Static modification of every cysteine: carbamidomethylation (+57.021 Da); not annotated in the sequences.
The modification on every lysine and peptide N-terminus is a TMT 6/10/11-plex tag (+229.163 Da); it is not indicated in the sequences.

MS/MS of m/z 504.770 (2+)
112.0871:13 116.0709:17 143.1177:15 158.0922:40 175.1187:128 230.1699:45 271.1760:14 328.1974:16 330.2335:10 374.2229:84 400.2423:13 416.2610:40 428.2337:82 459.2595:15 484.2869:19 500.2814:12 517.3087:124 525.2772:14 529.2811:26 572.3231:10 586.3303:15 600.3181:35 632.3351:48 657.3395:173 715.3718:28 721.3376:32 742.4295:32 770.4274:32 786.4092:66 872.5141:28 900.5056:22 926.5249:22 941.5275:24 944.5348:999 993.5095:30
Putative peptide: M[Oxidation]DTAGIR
Assignment confidence: secure
Mods: oxidation on M1; Formula: C38[13C]4H74N11[15N]O14S; Calculated mass: 1007.5273 Da; Backbone bonds with an ion: 5 of 6; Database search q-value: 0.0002; Taxon: Staphylococcus aureus; Measured neutral mass: 1007.525 Da; Residues whose order the peaks leave open: A4-G5
Interpreted peaks: b(5)-CH4SO (657.3395), y(1) (175.1187), y(5) (517.3087), b(2)-CH4SO (428.2337), y(6) (632.3351), whole tag (230.1699), y(4) (416.2610), y(1)-NH3 (158.0922), b(4)-CH4SO (600.3181), b(5) (721.3376), b(6)-CH4SO (770.4274), b(3)-CH4SO (529.2811), y(3)-NH3 (328.1974), y(2)-NH3 (271.1760), imm R-NH3 (112.0871), y(5)-NH3 (500.2814)

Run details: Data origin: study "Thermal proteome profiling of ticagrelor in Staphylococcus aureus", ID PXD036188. Sample from Staphylococcus aureus. Cells or lysate treated with ticagrelor doses, heated across a temperature range; soluble protein collected, processed by modified SP3, trypsin-digested, TMT-labelled, analysed by shotgun LC-MS/MS on a Q Exactive Orbitrap. Sample conditions: tmt mix: ticagrelor doses and temperatures (2D thermal proteome profiling). The peptides come from proteins digested with trypsin. Instrument of acquisition: Q Exactive.